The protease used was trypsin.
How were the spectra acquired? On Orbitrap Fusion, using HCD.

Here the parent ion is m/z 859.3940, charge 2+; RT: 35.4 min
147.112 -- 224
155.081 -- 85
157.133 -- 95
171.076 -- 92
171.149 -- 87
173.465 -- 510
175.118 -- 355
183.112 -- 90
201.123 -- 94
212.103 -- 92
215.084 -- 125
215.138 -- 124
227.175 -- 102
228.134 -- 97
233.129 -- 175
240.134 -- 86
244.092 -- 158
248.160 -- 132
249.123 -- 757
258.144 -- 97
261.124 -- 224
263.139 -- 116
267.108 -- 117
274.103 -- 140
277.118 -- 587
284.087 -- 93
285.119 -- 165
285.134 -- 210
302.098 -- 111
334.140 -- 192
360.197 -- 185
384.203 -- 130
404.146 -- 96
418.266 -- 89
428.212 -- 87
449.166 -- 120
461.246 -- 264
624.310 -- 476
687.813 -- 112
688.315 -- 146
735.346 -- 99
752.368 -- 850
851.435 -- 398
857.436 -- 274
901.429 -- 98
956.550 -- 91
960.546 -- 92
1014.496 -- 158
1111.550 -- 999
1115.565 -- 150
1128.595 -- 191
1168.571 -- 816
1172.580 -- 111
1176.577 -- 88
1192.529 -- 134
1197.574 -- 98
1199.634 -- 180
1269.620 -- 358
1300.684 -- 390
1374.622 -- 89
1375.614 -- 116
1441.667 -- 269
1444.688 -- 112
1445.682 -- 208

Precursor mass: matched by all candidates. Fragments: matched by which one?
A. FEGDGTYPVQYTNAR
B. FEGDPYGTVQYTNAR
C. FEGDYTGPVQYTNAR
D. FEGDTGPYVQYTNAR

Candidate D: FEGDTGPYVQYTNAR. Matched b and y ions: 12 for A, 12 for B, 11 for C and 14 for D.

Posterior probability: 0.99
Annotated peaks: 155.081 int GP | 175.118 y1 | 228.134 int VQ | 233.129 int PY-28 | 249.123 a2 | 261.124 int PY | 263.139 int YV | 274.103 int GDT | 277.118 b2 | 284.087 int EGD-18 | 302.098 int EGD | 334.140 b3 | 360.197 y3 | 449.166 b4 | 461.246 y4 | 624.310 y5 | 735.346 y6-17 | 752.368 y6 | 851.435 y7 | 1014.496 y8 | 1111.550 y9 | 1168.571 y10 | 1269.620 y11 | 1441.667 y13